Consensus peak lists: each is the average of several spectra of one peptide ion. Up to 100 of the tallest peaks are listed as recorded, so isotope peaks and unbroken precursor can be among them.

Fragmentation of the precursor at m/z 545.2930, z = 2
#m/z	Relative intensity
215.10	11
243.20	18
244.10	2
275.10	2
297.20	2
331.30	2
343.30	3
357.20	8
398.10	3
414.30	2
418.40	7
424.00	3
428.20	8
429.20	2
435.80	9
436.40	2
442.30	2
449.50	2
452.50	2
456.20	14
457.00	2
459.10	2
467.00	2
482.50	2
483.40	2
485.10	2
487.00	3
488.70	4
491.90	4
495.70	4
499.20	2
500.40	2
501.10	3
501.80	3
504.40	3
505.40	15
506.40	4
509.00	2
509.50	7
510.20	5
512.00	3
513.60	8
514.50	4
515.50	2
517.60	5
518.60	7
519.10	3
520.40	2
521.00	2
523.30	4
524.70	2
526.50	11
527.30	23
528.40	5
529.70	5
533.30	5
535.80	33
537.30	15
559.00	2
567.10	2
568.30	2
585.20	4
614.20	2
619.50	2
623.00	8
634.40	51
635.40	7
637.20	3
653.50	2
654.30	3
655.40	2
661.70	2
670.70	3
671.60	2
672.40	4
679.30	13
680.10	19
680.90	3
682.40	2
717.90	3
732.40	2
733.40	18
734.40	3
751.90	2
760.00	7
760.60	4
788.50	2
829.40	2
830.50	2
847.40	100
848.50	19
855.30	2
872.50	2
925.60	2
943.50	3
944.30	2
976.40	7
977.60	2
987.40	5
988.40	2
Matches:
1. IENVESSLAK (very strong)
PTMs: none | Theoretical neutral mass: 1088.5714 Da | Matched intensity: 52% | Bond coverage: 6 of 9 | Stretches of unproven order: I1-E2, S7-A9
Assignments: 418.40 y4; 505.40 y5; 634.40 y6; 733.40 y7; 847.40 y8; 243.20 b2; 357.20 b3; 456.20 b4; 585.20 b5; 672.40 b6; 943.50 b9; 829.40 y8-H2O; 654.30 b6-H2O; 215.10 a2; 428.20 a4; 535.80 p-H2O++; 506.40 y5 M+1; 635.40 y6 M+1; 734.40 y7 M+1; 848.50 y8 M+1

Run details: The sample was taken from Schizosaccharomyces pombe. Fragmentation type: CID. Expect fragment mass errors of up to 0.5 m/z.